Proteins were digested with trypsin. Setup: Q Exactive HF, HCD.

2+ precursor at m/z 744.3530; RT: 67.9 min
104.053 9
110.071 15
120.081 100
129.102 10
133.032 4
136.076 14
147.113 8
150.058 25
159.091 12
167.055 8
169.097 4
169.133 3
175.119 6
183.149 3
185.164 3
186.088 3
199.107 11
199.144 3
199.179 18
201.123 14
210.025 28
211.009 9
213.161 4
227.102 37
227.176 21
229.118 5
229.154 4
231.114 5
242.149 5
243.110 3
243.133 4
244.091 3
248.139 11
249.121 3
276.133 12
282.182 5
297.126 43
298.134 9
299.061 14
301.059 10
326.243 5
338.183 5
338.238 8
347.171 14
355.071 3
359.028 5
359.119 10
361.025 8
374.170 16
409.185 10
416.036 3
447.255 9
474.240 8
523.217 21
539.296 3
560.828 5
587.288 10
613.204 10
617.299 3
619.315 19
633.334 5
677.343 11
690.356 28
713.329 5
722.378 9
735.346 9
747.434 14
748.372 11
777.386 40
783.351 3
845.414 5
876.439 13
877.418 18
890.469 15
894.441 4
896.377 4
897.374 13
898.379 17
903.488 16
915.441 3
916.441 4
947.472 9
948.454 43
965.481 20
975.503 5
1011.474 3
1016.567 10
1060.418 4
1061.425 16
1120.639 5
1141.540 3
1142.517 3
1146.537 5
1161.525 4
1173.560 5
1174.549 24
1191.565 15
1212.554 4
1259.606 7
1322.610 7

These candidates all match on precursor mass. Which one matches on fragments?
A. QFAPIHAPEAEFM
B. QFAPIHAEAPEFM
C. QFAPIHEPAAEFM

B fits best. Ion matches (b and y): 7 for A, 10 for B and 7 for C.

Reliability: firm
Assigned peaks: imm M (104.05); imm H (110.07); imm F (120.08); y1 (150.06); AP internal (169.10); PE-28 internal (199.11); PE internal (227.10); a2 (248.14); b2 (276.13); API internal (282.18); y2 (297.13); b3 (347.17); PEF internal (374.17); b9-18^2 (474.24); y4 (523.22); b5-18 (539.30); b11-18^2 (587.29); PIHAEA internal (619.32); b6-17 (677.34); precursor-18^2 (735.35); b7-17 (748.37); b8-18 (876.44); b8-17 (877.42); b8 (894.44); b9-18 (947.47); b9-17 (948.45); b9 (965.48); y10 (1141.54); b11-18 (1173.56); b11-17 (1174.55); b11 (1191.57); y11 (1212.55)